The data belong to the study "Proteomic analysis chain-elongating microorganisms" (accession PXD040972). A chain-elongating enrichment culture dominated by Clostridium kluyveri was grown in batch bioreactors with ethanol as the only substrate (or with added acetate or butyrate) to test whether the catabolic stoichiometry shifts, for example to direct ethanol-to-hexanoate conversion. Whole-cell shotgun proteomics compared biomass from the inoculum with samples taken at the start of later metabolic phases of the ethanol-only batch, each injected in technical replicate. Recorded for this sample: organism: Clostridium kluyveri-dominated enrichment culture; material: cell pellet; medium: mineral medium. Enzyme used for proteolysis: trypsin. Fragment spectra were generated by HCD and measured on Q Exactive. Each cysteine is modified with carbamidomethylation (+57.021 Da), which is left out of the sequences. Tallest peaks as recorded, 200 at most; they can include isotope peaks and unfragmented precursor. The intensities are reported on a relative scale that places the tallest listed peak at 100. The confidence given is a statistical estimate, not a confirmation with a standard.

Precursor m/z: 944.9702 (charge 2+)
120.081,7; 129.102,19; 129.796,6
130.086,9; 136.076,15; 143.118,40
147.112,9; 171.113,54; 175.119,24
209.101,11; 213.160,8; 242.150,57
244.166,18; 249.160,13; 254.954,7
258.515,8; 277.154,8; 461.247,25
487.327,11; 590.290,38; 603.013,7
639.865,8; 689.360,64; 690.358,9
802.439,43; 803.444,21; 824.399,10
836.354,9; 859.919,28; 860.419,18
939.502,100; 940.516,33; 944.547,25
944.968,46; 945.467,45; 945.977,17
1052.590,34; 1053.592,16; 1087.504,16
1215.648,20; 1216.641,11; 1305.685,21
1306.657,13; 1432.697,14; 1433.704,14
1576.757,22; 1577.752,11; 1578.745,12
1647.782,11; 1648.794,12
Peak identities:
175.119	y1
461.247	y4
590.290	y5
689.360	y6
802.439	y7
939.502	y8
1052.590	y9
1215.648	y10
1432.697	y12
1576.757	y14
1647.782	y15
824.399	y15++
859.919	y16++
171.113	b2
242.150	b3
1087.504	b11
143.118	a2
944.968	precursor++
213.160	int IV
249.160	int YI-CO
277.154	int YI
136.076	Y immonium
690.358	y6 iso1
803.444	y7 iso1
860.419	y16++ iso1
945.467	precursor++ iso1
1053.592	y9 iso1
1216.641	y10 iso1
1433.704	y12 iso1
1577.752	y14 iso1
1578.745	y14 iso2
1648.794	y15 iso1
Possible sequences: {"AVAAGSGCYIHIVENTAR": "confident"}
PTMs: only the fixed ones
Chemical formula: C80H129N25O26S
Mass error: -0.2 ppm
Share of listed intensity explained: 78%
Bonds covered: 12 of 17
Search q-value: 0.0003
Precursor neutral mass: 1887.926 Da